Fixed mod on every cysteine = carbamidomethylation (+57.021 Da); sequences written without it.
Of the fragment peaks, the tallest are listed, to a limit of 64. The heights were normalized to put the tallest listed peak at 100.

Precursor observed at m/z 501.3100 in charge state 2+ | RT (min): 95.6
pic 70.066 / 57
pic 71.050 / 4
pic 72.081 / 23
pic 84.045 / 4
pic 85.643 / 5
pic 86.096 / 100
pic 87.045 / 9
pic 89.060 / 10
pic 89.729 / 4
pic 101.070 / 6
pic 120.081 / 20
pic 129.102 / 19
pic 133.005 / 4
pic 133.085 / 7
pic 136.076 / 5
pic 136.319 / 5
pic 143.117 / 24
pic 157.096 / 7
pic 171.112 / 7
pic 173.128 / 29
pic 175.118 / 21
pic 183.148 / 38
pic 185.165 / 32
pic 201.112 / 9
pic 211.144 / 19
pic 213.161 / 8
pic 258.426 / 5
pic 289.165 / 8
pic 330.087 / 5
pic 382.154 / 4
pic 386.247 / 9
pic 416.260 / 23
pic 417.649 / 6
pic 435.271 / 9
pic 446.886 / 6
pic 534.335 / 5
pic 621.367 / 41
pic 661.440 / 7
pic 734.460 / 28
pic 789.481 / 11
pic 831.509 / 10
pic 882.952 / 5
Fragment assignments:
immonium L/I	86.096
immonium P	70.066
y5	621.367
internal LP-CO	183.148
y6	734.460
a2	143.117
immonium V	72.081
y7^2	416.260
y1	175.118
immonium F	120.081
internal LP	211.144
y7	831.509
b2	171.112
y4	534.335
Best candidate: GLPLSIFVR 99%
Elemental formula: C48H80N12O11 | Theoretical neutral mass: 1000.6070 Da | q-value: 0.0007 | Neutral mass: 1000.605 Da

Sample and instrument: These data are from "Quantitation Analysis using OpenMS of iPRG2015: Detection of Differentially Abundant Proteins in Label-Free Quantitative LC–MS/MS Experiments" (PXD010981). Origin (species): Saccharomyces cerevisiae. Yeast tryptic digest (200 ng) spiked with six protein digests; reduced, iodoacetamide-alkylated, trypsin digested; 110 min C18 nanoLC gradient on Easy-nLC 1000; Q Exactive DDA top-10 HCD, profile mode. Digested with trypsin. Acquired on Q Exactive with HCD.